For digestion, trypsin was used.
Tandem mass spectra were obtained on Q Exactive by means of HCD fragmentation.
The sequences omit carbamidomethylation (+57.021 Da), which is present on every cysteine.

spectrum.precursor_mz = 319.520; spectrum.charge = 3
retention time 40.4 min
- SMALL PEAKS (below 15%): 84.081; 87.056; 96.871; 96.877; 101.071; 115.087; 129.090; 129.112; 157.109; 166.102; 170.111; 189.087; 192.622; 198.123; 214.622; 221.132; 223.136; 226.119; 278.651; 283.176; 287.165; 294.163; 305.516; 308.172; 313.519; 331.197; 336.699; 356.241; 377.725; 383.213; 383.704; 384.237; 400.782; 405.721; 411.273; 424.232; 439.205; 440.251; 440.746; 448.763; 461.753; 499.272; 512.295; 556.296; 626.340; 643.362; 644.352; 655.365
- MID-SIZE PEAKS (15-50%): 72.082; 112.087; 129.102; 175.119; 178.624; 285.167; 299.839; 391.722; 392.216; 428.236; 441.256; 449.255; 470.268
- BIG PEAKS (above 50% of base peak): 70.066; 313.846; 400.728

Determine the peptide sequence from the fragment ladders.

For the precursor at m/z 319.520 in charge state 3+, the neutral mass is 955.538 Da.

Reading from the N-terminal end, the b series starts at a proton (1.007):
b2 285.167: +284.160 = a gap that could be Q + R
b3 384.237: +99.070 = V
b4 441.256: +57.019 = G
b5 512.295: +71.039 = A
b6 626.340: +114.045 = N
Step from the last b ion to MH+ less water: 312.19 = possibly R + R

Putting the steps together: [284.160]VGAN[312.19]. This is not a full sequence.

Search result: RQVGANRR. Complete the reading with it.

RQ accounts for the 284.160 gap (calc. 284.160).
RR accounts for the 312.19 gap (calc. 312.202).
Peptide mass: 955.542 Da (calculated).

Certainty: fairly confident, 90%
Fragment matches: 72.082 [imm. V]; 87.056 [imm. N]; 101.071 [imm. Q]; 112.087 [imm. R-NH3]; 129.112 [a1]; 157.109 [y1-H2O]; 175.119 [y1]; 192.622 [b3^2]; 214.622 [y3-NH3^2]; 221.132 [b4^2]; 223.136 [y3^2]; 278.651 [y5-NH3^2]; 285.167 [b2]; 287.165 [y5^2]; 313.519 [precursor-H2O^3]; 313.846 [precursor-NH3^3]; 336.699 [y6^2]; 356.241 [a3]; 383.213 [b7-NH3^2]; 384.237 [b3]; 391.722 [b7^2]; 392.216 [y7-NH3^2]; 400.728 [y7^2]; 424.232 [b4-NH3]; 428.236 [y3-NH3]; 441.256 [b4]; 499.272 [y4-NH3]; 512.295 [b5]; 556.296 [y5-NH3]; 626.340 [b6]; 655.365 [y6-NH3]